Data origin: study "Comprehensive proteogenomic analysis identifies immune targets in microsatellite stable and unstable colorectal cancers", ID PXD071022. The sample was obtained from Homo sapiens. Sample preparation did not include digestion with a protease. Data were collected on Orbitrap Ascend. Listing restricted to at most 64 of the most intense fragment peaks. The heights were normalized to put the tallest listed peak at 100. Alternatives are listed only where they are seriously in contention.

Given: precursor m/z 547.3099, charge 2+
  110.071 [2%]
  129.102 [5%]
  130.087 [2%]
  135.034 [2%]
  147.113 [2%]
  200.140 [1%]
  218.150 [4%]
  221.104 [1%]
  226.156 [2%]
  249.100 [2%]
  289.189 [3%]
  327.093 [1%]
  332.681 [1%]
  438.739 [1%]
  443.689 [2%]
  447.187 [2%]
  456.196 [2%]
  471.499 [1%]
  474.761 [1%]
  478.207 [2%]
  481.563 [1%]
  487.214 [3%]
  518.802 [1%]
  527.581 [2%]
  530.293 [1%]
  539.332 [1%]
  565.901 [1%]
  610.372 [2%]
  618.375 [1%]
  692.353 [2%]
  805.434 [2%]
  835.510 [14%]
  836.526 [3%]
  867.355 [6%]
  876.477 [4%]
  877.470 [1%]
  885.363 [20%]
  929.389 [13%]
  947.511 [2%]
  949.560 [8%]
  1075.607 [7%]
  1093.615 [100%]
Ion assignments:
immonium H: 110.07
y1-H2O+: 129.10
y1-NH3+: 130.09
y1+: 147.11
y2-H2O+: 200.14
y2+: 218.15
y3+: 289.19
b9++: 438.74
y10++: 518.80
y5+: 539.33
y6+: 610.37
PKAHIA internal: 618.38
b7+: 692.35
b8+: 805.43
y8+: 835.51
b9+: 876.48
b10+: 947.51
y9+: 949.56
parent+: 1093.62
Match: GSNPKAHIAAK (99%)
Chemical formula: C47H80N16O14 | Precursor mass error: +1.1 ppm | Share of listed intensity explained: 67% | Backbone bonds with an ion: 9 of 10 | Taxon: Homo sapiens | Order not shown by the fragments: P4-K5